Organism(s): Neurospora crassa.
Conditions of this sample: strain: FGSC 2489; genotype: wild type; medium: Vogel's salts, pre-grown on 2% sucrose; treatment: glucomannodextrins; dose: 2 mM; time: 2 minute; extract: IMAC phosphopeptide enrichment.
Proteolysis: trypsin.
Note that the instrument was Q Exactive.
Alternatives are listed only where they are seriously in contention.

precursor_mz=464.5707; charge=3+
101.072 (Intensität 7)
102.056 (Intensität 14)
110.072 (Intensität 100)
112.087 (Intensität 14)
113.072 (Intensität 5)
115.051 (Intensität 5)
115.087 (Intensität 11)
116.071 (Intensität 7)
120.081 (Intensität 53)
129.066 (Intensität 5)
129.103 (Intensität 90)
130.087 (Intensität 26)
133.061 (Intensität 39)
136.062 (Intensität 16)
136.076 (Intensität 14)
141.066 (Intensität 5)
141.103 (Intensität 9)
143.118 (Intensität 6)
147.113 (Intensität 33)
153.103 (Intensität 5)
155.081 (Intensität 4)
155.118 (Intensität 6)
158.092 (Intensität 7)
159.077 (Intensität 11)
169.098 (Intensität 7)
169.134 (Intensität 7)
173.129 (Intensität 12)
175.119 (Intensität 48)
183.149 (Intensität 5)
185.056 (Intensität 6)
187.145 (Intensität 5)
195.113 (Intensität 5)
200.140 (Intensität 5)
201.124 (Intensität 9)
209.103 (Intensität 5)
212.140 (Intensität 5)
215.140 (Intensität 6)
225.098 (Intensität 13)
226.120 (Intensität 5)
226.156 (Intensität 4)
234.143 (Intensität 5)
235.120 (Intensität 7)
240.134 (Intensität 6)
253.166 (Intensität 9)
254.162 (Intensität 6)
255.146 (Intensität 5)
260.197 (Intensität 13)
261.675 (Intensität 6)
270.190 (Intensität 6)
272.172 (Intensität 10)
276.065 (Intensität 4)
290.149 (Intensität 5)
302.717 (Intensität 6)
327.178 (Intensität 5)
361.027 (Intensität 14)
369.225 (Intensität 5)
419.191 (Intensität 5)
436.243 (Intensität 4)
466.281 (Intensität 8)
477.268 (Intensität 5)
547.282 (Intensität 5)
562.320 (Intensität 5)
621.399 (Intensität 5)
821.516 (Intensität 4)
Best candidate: DC(cam)ASHSLFTLLK
Probability: 99%
Modifications: carbamidomethylation on C2 | Calculated mass: 1390.6915 Da | Intensity explained: 42% | Cleavages seen: 6 of 11 | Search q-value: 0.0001 | Protein: Clustered mitochondria protein homolog (clu1, Q7RY84) | Location: 268-279 | Organism: Neurospora crassa | Measured neutral mass: 1390.690 Da | Residues whose order the peaks leave open: D1-C2, A3-H5, S6-L7, F8-T9
Ion assignments:
110.072  H immonium
120.081  F immonium
129.103  y(1)-H2O
130.087  y(1)-NH3
147.113  y(1)
187.145  y(3)(2+)
260.197  y(2)
276.065  b(2)
621.399  y(5)
821.516  y(7)